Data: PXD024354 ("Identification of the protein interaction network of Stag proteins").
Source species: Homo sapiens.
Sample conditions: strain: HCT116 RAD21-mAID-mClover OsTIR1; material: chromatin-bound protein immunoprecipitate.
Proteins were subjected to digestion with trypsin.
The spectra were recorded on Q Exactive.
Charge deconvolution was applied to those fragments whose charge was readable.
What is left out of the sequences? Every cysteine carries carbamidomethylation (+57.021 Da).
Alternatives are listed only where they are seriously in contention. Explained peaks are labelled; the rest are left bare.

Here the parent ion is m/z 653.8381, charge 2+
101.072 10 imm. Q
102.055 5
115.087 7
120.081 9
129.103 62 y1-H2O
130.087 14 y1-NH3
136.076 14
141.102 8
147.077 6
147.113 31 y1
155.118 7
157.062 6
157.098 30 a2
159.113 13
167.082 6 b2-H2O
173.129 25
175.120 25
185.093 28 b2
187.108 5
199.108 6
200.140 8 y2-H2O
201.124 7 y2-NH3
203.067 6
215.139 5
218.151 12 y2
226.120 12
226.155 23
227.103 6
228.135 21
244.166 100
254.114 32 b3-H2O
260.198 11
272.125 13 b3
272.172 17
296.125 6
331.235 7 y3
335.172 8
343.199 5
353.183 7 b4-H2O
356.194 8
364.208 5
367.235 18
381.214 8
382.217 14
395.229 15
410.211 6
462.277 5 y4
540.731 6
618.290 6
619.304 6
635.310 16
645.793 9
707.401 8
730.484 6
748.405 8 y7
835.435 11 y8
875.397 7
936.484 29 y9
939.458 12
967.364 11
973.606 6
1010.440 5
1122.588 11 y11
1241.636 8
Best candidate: SPSVTSSQAMLAK 99%
Precursor error: +1.4 ppm | Share of listed intensity explained: 38% | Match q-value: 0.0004 | From protein: Zinc finger protein 280D (ZNF280D, Q6N043) | Position in protein: 211-223 | Species: Homo sapiens | Precursor neutral mass: 1305.662 Da